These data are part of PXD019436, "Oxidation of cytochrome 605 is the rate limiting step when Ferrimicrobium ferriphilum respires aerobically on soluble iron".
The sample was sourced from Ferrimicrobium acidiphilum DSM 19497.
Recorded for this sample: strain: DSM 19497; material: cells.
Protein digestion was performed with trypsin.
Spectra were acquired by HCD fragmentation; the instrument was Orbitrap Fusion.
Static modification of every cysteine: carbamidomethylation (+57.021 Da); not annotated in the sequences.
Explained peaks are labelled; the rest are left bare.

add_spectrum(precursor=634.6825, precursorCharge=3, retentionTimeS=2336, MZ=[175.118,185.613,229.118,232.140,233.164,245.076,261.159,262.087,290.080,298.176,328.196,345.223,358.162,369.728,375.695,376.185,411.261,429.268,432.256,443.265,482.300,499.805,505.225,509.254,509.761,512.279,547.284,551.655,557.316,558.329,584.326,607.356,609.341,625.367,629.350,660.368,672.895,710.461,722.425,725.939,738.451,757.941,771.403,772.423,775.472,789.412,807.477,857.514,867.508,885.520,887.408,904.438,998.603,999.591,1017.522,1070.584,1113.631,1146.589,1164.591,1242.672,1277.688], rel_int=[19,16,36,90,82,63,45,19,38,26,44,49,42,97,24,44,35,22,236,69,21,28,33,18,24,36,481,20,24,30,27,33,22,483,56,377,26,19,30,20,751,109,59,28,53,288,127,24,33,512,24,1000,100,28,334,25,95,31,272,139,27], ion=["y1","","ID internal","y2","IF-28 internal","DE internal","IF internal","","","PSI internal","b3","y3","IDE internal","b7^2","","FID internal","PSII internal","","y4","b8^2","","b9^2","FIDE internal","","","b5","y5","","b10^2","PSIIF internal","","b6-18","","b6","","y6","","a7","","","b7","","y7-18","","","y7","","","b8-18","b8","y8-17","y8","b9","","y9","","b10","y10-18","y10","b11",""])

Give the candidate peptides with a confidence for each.
KQAPSIIFIDEIDSIGR
Posterior probability: 0.99